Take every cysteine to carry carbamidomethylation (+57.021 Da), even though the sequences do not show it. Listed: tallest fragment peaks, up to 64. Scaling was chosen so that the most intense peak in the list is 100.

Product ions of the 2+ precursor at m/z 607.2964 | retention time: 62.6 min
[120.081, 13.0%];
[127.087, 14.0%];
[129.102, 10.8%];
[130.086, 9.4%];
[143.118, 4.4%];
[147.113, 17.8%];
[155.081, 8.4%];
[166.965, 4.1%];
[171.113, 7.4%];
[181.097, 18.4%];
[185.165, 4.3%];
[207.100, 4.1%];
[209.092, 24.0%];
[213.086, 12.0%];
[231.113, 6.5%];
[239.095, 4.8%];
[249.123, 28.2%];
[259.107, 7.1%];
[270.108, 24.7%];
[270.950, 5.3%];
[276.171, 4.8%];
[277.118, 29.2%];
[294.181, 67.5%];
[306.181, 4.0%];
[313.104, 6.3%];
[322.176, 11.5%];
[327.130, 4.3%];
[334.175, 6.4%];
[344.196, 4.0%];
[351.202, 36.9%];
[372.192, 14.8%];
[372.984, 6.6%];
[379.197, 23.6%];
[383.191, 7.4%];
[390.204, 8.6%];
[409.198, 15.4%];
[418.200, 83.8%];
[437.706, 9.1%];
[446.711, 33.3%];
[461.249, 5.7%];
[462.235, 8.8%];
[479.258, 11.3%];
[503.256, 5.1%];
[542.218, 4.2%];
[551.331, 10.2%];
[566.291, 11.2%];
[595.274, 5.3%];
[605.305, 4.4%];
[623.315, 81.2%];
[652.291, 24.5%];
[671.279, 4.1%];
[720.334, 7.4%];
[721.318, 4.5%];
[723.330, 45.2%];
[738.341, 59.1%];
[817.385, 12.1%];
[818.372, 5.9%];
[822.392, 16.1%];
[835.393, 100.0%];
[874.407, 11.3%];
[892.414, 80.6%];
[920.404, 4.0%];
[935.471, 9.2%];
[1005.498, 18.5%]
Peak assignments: 147.113 = y1, 294.181 = y2, 351.202 = y3, 479.258 = y4, 566.291 = y5, 623.315 = y6, 738.341 = y7, 835.393 = y8, 418.200 = y8++, 892.414 = y9, 446.711 = y9++, 1005.498 = y10, 503.256 = y10++, 209.092 = b2, 322.176 = b3, 379.197 = b4, 920.404 = b10, 129.102 = y1-H2O, 130.086 = y1-NH3, 276.171 = y2-H2O, 334.175 = y3-NH3, 461.249 = y4-H2O, 462.235 = y4-NH3, 605.305 = y6-H2O, 720.334 = y7-H2O, 721.318 = y7-NH3, 817.385 = y8-H2O, 818.372 = y8-NH3, 409.198 = y8-H2O++, 874.407 = y9-H2O, 437.706 = y9-H2O++, 181.097 = a2, 127.087 = int(GP-CO), 143.118 = int(LG-CO), 155.081 = int(GP), 171.113 = int(LG), 213.086 = int(PD), 270.108 = int(GPD), 327.130 = int(GPDG), 383.191 = int(LGPD), 542.218 = int(PDGSQG), 120.081 = imm. F
Peptide: (pyro)-QPLGPDGSQGFK (confidence 0.99)
Mass error: +0.6 ppm
Protein match: SUZ RNA-binding domain-containing (SZRD1, Q7Z422)
Residues: 138-149

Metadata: The sample material stems from Homo sapiens. Proteins were digested with trypsin. MS2 fragmentation method: HCD.